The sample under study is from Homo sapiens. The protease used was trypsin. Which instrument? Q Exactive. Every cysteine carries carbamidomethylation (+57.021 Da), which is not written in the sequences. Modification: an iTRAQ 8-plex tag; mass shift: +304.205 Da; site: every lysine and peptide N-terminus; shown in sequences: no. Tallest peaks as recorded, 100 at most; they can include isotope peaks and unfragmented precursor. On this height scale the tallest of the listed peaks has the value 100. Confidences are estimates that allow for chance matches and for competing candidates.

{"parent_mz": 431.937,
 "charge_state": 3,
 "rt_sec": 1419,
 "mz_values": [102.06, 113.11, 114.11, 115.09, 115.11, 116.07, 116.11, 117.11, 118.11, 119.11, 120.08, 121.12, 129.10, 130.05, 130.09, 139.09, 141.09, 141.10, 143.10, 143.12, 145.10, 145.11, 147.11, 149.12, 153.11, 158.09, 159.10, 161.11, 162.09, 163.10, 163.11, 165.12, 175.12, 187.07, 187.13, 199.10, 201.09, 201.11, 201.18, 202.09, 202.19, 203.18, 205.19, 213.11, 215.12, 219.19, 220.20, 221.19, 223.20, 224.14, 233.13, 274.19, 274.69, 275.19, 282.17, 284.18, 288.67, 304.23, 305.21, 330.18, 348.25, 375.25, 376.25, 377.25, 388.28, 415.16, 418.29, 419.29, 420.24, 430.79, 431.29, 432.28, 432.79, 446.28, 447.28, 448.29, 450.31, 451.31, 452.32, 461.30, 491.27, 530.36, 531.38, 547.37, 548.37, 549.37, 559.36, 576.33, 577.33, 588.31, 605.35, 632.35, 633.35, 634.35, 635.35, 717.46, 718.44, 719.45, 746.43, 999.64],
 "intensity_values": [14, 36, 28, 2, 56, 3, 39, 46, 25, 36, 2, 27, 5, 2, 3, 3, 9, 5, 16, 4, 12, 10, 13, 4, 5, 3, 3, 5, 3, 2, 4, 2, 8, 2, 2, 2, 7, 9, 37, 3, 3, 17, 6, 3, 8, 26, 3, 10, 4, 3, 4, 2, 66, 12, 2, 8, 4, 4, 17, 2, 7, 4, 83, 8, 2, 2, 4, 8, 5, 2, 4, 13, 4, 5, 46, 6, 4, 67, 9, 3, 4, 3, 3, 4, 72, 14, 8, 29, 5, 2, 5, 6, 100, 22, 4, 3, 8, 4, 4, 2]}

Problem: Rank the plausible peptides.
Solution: AAEGIPK
Posterior probability: 99%
Alternative assignments: nothing close

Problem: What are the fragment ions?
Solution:
451.31,y1 +K
548.37,y2 +P
274.69,y2^2
376.25,b1 +A
447.28,b2 +A
576.33,b3 +E
633.35,b4 +G
746.43,b5 +I
530.36,y2-H2O
348.25,a1
419.29,a2
605.35,a4
718.44,a5
187.07,internal EG
201.09,internal AE
102.06,imm E
305.21,cleaved tag
113.11,reporter
114.11,reporter
115.11,reporter
116.11,reporter
117.11,reporter
118.11,reporter
119.11,reporter
121.12,reporter
275.19,y2^2 iso1
377.25,b1 iso1
448.29,b2 iso1
452.32,y1 iso1
549.37,y2 iso1
577.33,b3 iso1
634.35,b4 iso1
635.35,b4 iso2

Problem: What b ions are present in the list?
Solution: b1, b2, b3, b4 and b5.